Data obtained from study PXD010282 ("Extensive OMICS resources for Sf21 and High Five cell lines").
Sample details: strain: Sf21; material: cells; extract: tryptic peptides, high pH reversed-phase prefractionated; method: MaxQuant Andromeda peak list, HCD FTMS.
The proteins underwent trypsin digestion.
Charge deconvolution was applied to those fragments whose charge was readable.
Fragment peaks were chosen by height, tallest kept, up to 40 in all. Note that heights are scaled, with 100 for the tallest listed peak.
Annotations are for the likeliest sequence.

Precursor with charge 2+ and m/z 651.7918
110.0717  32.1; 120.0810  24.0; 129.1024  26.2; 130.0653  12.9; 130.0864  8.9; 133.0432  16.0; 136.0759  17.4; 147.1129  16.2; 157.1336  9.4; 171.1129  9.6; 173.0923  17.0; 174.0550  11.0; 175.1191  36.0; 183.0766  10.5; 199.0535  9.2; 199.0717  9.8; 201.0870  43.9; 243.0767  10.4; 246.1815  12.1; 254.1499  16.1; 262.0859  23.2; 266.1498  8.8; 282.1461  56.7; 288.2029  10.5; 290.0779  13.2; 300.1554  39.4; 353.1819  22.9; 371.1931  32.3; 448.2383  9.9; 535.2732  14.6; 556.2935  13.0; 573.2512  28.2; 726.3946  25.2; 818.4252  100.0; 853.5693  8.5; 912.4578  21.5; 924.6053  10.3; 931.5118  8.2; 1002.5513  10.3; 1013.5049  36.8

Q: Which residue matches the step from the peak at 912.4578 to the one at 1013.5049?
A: The interval measures 101.0471 and matches threonine (T), residue mass 101.0477.

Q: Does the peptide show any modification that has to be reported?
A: Yes. To report: carbamidomethylation on C1.

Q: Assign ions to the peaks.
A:
- y1, 175.1191
- y4, 556.2935
- y6, 726.3946
- y8, 912.4578
- y9, 1013.5049
- b2, 290.0779
- a1, 133.0432
- a2, 262.0859
- internal-EGI-H2O, 282.1461
- internal-EGI, 300.1554
- immonium F, 120.0810
- immonium Y, 136.0759

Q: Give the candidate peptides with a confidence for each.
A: C[Carbamidomethyl]ETGEGIYAFR - near certain, 99%

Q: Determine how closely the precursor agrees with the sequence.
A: Compared with the calculated m/z (651.7928), the error amounts to -1.5 ppm.